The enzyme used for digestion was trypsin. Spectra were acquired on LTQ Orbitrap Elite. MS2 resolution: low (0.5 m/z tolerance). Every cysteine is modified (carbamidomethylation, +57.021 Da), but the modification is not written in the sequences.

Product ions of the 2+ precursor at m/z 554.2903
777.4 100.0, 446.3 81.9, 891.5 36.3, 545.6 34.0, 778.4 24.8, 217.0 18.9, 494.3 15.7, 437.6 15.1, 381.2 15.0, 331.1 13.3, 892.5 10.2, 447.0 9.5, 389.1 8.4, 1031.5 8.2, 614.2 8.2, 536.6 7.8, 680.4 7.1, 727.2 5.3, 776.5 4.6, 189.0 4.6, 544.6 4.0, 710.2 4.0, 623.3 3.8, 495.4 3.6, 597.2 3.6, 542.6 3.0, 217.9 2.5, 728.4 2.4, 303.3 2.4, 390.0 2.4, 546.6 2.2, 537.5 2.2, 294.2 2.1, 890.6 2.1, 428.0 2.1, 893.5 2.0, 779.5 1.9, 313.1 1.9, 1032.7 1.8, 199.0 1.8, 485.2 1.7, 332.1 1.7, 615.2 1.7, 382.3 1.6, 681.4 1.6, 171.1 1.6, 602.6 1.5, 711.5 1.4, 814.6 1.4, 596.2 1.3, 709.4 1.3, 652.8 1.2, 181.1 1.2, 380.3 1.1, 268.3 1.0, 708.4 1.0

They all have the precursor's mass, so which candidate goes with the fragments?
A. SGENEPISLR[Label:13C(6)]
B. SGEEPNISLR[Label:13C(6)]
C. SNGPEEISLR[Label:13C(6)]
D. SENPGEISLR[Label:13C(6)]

D
Number of matched b and y ions: 7 for A, 7 for B, 9 for C and 17 for D.

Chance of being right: 99%
Fragment annotation: 181.1 (y1), 189.0 (a2), 217.0 (b2), 294.2 (y2), 331.1 (b3), 381.2 (y3), 382.3 (y3 M+1), 389.1 (y7++), 428.0 (b4), 446.3 (y8++), 485.2 (b5), 494.3 (y4), 495.4 (y4 M+1), 545.6 (p-H2O++), 597.2 (b6-NH3), 614.2 (b6), 615.2 (b6 M+1), 623.3 (y5), 680.4 (y6), 681.4 (y6 M+1), 710.2 (b7-NH3), 727.2 (b7), 728.4 (b7 M+1), 777.4 (y7), 778.4 (y7 M+1), 891.5 (y8), 892.5 (y8 M+1)